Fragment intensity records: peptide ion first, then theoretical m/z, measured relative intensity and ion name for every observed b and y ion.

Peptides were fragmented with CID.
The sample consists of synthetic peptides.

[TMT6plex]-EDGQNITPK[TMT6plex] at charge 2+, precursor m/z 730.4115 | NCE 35
359.213=12 = b1
376.276=25 = y1
473.328=100 = y2
474.240=77 = b2
531.261=7 = b3
574.376=26 = y3
659.320=13 = b4
687.460=12 = y4
773.363=27 = b5
801.503=9 = y5
886.447=36 = b6
929.562=3 = y6
986.583=47 = y7
987.494=61 = b7
1084.547=4 = b8
1101.610=9 = y8

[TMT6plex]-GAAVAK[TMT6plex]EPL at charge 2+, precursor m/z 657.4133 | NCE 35
229.155=2 = y2
287.192=3 = b1
358.229=6 = b2
429.266=11 = b3
478.818=21 = b6^2
528.334=14 = b4
543.340=100 = b7^2
591.866=8 = b8^2
599.371=7 = b5
715.455=6 = y4
786.492=16 = y5
885.561=8 = y6
956.629=10 = b6
1027.635=3 = y8
1085.672=4 = b7

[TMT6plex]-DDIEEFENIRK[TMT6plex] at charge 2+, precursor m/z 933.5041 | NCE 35
345.197=27 = b1
376.276=28 = y1
460.224=48 = b2
518.311=6 = y6^2
532.377=5 = y2
573.308=16 = b3
582.832=11 = y7^2
645.461=7 = y3
647.354=5 = y8^2
702.351=25 = b4
703.896=82 = y9^2
745.870=14 = b10^2
759.504=32 = y4
761.409=100 = y10^2
831.393=33 = b5
888.546=10 = y5
978.462=9 = b6
1035.615=30 = y6
1107.504=22 = b7
1164.657=24 = y7
1221.547=10 = b8
1293.700=19 = y8
1334.631=6 = b9
1406.784=33 = y9
1490.732=14 = b10
1521.811=19 = y10

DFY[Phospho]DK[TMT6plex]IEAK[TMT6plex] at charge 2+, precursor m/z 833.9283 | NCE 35
376.276=12 = y1
447.313=20 = y2
523.852=94 = y5^2
576.355=10 = y3
581.366=4 = y6^2
689.440=4 = y4
702.881=1 = y7^2
776.415=100 = y8^2
978.417=2 = b5
1046.697=1 = y5
1091.501=3 = b6
1220.544=6 = b7
1291.581=2 = b8

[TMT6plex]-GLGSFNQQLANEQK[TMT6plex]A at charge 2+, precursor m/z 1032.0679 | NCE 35
400.276=16 = b2
457.297=16 = b3
501.793=5 = y7^2
544.329=26 = b4
575.371=26 = y3
629.851=5 = y9^2
686.873=32 = y10^2
691.398=26 = b5
704.414=16 = y4
760.407=5 = y11^2
805.441=47 = b6
818.457=42 = y5
832.434=37 = y13^2
888.976=11 = y14^2
889.494=16 = y6
933.499=100 = b7
987.544=37 = b14^2
1002.578=32 = y7
1130.637=58 = y8
1258.695=21 = y9
1372.738=26 = y10
1488.764=21 = b12
1519.807=16 = y11
1606.839=5 = y12
1663.860=16 = y13

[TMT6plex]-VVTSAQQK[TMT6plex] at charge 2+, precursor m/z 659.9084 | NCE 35
329.239=50 = b1
376.276=33 = y1
428.307=46 = b2
446.258=3 = y6^2
504.334=25 = y2
529.355=27 = b3
616.387=29 = b4
632.393=35 = y3
687.424=17 = b5
703.430=24 = y4
790.462=48 = y5
815.482=23 = b6
891.510=80 = y6
943.541=21 = b7
990.578=100 = y7

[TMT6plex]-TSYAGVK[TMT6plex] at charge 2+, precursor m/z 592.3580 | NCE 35
302.205=2 = y4^2
331.218=43 = b1
376.276=100 = y1
383.737=2 = y5^2
418.250=36 = b2
427.253=2 = y6^2
475.344=20 = y2
532.366=98 = y3
581.313=55 = b3
603.403=67 = y4
652.350=60 = b4
709.372=30 = b5
766.466=41 = y5
808.440=58 = b6
853.498=87 = y6

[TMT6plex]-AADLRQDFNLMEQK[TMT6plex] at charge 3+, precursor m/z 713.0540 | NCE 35
252.671=2 = y2^2
301.207=2 = b1
372.244=6 = b2
376.276=10 = y1
378.732=1 = b5^2
442.761=1 = b6^2
487.271=100 = b3
500.275=23 = b7^2
504.334=11 = y2
569.810=6 = y7^2
573.809=3 = b8^2
600.355=7 = b4
630.830=4 = b9^2
633.377=10 = y3
687.372=9 = b10^2
691.353=11 = y9^2
752.893=5 = b11^2
756.457=3 = b5
764.417=7 = y4
769.403=1 = y10^2
817.414=18 = b12^2
825.945=87 = y11^2
877.501=4 = y5
881.443=4 = b13^2
884.515=2 = b6
918.977=6 = y13^2
991.544=45 = y6
999.542=1 = b7
1138.613=13 = y7
1253.640=2 = y8

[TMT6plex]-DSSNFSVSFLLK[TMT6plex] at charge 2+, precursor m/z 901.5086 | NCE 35
345.197=32 = b1
376.276=86 = y1
432.229=14 = b2
489.360=64 = y2
519.261=9 = b3
585.360=3 = y8^2
602.444=44 = y3
633.304=42 = b4
642.382=4 = y9^2
685.898=2 = y10^2
749.512=35 = y4
780.373=40 = b5
836.544=100 = y5
867.405=43 = b6
935.613=27 = y6
966.473=44 = b7
1022.645=46 = y7
1053.505=27 = b8
1169.713=17 = y8
1200.573=24 = b9
1283.756=11 = y9
1313.657=50 = b10
1370.788=12 = y10
1426.742=48 = b11
1457.820=31 = y11

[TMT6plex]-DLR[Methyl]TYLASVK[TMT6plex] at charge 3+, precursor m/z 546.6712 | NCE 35
314.703=4 = b3^2
345.197=32 = b1
365.226=3 = b4^2
376.276=16 = y1
446.758=4 = b5^2
458.281=2 = b2
475.344=9 = y2
503.300=6 = b6^2
538.819=5 = b7^2
562.376=18 = y3
582.335=7 = b8^2
590.866=1 = y8^2
631.869=5 = b9^2
633.413=21 = y4
647.408=100 = y9^2
746.497=5 = y5
909.561=2 = y6
1010.608=2 = y7
1262.731=1 = b9

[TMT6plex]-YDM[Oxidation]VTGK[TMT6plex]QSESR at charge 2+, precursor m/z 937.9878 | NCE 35
262.151=3 = y2
391.194=4 = y3
393.234=10 = b1
478.226=6 = y4
508.260=100 = b2
510.785=3 = y7^2
561.309=4 = y8^2
606.284=7 = y5
610.843=2 = y9^2
655.296=5 = b3
684.361=63 = y10^2
741.875=8 = y11^2
754.364=7 = b4
807.416=7 = b10^2
850.932=13 = b11^2
855.412=6 = b5
912.433=4 = b6
963.542=4 = y6
1020.564=22 = y7
1121.611=21 = y8
1220.680=14 = y9
1269.691=3 = b7
1367.715=29 = y10
1397.750=3 = b8
1482.742=5 = y11
1484.782=1 = b9
1613.825=18 = b10
1700.857=4 = b11

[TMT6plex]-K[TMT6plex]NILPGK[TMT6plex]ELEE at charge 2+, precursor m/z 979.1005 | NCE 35
512.850=1 = b5^2
587.428=15 = b1
701.471=22 = b2
719.989=20 = b7^2
784.511=56 = b8^2
814.555=36 = b3
841.053=27 = b9^2
876.488=4 = y5
905.574=97 = b10^2
927.639=84 = b4
933.509=9 = y6
1024.692=1 = b5
1030.562=100 = y7
1081.713=3 = b6
1143.646=18 = y8
1256.730=7 = y9
1370.773=14 = y10

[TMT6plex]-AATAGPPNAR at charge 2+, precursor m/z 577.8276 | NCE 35
175.119=10 = y1
246.156=6 = y2
277.656=4 = y5^2
301.207=59 = b1
306.167=1 = y6^2
341.685=2 = y7^2
372.244=46 = b2
427.728=2 = y9^2
457.252=9 = y4
473.292=45 = b3
544.329=60 = b4
554.305=37 = y5
601.351=100 = b5
611.326=52 = y6
682.363=42 = y7
698.403=6 = b6
783.411=62 = y8
854.448=93 = y9
909.499=24 = b8
980.536=34 = b9

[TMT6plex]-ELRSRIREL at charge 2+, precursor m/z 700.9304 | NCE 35
359.213=6 = b1
417.246=2 = y3
436.269=1 = b5^2
472.297=3 = b2
492.811=2 = b6^2
521.828=23 = y8^2
530.330=4 = y4
570.862=100 = b7^2
628.398=10 = b3
635.383=52 = b8^2
686.431=27 = y5
715.430=1 = b4
773.463=5 = y6
871.531=2 = b5
1042.648=5 = y8